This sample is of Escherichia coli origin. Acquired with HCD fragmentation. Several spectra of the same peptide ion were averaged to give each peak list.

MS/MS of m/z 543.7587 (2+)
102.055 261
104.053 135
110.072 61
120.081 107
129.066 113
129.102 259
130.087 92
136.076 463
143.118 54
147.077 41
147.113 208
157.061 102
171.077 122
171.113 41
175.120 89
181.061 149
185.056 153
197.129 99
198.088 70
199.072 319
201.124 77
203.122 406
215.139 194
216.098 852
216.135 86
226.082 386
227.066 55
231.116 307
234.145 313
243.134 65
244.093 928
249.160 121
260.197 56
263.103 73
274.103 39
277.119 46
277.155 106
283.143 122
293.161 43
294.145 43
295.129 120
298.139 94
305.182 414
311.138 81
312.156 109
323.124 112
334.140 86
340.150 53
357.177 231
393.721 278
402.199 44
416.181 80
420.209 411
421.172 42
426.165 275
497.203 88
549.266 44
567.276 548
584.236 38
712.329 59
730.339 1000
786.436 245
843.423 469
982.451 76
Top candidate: NEIYFDASK
Chance of being right: 99%
Mods: none
Formula: C49H71N11O17
Calculated mass: 1085.5029 Da
Residues whose order the peaks leave open: N1-E2
Fragment assignments: y1+ +K 147.113, y2+ +S 234.145, y3+ +A 305.182, y4+ +D 420.209, y5+ +F 567.276, y6+ +Y 730.339, y7+ +I 843.423, b2+ +NE 244.093, b3+ +I 357.177, y1-H2O+ 129.102, y1-NH3+ 130.087, y2-H2O+ 216.135, y4-H2O+ 402.199, y5-H2O+ 549.266, y6-H2O+ 712.329, b2-H2O+ 226.082, b2-NH3+ 227.066, b3-NH3+ 340.150, a2+ 216.098, int EI-CO 215.139, int EI 243.134, int IY-CO 249.160, int FD 263.103, int DAS 274.103, int IY 277.155, int YF-CO 283.143, int YF 311.138, int FDA 334.140, int FDAS 421.172, int YFD 426.165, int YFDA 497.203, immonium E 102.055, immonium F 120.081, immonium Y 136.076